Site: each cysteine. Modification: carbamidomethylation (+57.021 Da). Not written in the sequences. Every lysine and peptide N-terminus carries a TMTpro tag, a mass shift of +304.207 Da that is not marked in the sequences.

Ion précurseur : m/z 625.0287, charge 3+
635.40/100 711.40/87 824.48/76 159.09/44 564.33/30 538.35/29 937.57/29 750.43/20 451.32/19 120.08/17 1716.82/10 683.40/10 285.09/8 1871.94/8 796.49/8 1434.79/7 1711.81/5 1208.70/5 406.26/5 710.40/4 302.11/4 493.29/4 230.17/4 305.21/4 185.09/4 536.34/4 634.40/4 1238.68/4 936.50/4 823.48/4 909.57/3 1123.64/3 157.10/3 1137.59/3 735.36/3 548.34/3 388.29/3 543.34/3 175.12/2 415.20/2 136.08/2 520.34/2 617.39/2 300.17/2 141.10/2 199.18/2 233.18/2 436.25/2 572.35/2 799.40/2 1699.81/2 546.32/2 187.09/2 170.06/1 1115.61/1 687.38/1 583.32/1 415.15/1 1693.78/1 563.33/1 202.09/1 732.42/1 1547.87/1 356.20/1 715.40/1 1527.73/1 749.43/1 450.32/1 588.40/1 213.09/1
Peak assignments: imm F = 120.08, int(PS-28) = 157.10, imm W = 159.09, int(PS) = 185.09, int(DP) = 213.09, int(LW) = 300.17, int(WD) = 302.11, whole tag = 305.21, b1 = 406.26, int(LWD) = 415.20, y1 = 451.32, b2 = 493.29, y2-18 = 520.34, a3 = 536.34, y2 = 538.35, b3-18 = 546.32, b3 = 564.33, y3-18 = 617.39, y3 = 635.40, a4 = 683.40, b4 = 711.40, y4-18 = 732.42, y4 = 750.43, a5 = 796.49, b5 = 824.48, a6 = 909.57, y5 = 936.50, b6 = 937.57, b7 = 1123.64, b8 = 1238.68
First choice: TSAFLLWDPSK
Match confidence: confident
Modifications: only the fixed ones; Chemical formula: C76[13C]14H139N15[15N]4O23; Precursor error: +0.0 ppm; Source protein: Flavin reductase (NADPH) (Blvrb, A0A8I5ZUN1); Residues: 110-120; Species: Rattus norvegicus; Neutral mass: 1872.064 Da; Termini: one end was not made by the enzyme; Residues whose order the peaks leave open: none

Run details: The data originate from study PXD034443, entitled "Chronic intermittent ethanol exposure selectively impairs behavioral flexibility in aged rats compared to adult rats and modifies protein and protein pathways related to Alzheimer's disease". The sample under study is from Rattus norvegicus. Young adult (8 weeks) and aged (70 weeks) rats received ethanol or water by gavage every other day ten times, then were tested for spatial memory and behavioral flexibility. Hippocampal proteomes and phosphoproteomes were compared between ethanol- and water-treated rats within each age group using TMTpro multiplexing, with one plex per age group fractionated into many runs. Conditions of this sample: material: hippocampus; time: young adult (8 weeks old at start); tmt mix: ethanol gavage and water gavage rats; fraction: 19. Digestion enzyme: trypsin. Measurements were performed with Q Exactive HF as the instrument.